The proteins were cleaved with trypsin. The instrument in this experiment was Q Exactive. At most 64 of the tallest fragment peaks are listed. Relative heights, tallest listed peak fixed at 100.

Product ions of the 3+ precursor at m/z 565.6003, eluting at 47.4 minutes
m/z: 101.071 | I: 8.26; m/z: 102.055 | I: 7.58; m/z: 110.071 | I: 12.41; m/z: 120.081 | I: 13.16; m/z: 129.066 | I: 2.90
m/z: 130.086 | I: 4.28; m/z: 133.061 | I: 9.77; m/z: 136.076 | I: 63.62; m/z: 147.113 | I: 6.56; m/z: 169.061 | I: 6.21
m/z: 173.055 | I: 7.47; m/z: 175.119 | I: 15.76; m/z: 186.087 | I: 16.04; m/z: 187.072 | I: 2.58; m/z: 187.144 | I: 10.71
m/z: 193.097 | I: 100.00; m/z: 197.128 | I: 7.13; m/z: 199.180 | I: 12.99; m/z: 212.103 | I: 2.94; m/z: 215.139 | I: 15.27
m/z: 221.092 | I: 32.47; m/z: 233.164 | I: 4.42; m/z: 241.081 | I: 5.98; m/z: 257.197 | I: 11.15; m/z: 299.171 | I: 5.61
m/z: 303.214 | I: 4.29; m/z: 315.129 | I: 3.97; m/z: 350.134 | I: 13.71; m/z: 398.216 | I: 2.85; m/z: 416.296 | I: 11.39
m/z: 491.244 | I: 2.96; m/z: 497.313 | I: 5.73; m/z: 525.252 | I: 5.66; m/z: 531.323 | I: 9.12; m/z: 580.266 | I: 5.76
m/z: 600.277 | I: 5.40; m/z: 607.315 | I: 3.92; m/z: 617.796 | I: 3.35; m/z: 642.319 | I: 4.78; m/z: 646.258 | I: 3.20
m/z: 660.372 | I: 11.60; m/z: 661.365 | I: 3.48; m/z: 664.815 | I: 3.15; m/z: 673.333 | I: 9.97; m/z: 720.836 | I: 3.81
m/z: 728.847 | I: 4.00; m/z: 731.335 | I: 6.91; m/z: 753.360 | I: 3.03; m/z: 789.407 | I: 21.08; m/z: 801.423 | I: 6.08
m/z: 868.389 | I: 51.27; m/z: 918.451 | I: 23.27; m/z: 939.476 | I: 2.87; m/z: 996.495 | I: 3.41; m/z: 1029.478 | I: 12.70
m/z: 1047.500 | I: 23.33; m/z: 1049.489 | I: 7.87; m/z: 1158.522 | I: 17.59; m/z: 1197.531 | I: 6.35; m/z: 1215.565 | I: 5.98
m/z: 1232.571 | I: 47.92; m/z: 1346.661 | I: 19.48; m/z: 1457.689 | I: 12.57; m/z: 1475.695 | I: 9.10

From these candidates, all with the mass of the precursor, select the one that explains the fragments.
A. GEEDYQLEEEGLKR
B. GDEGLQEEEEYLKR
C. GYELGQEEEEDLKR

Answer: C, GYELGQEEEEDLKR.

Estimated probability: 99%
Peaks accounted for: 193.097 (a2); 136.076 (immonium Y); 1232.571 (y10); 221.092 (b2); 1047.500 (y8); 918.451 (y7); 789.407 (y6); 1158.522 (y9-NH3); 186.087 (int(GQ)); 175.119 (y1); 350.134 (b3); 1029.478 (y8-H2O); 660.372 (y5); 416.296 (y3); 673.333 (y11++); 531.323 (y4); 101.071 (immonium Q); 102.055 (immonium E); 299.171 (int(LGQ)); 303.214 (y2); 728.847 (y12-H2O++); 315.129 (int(GQE)); 664.815 (y11-NH3++)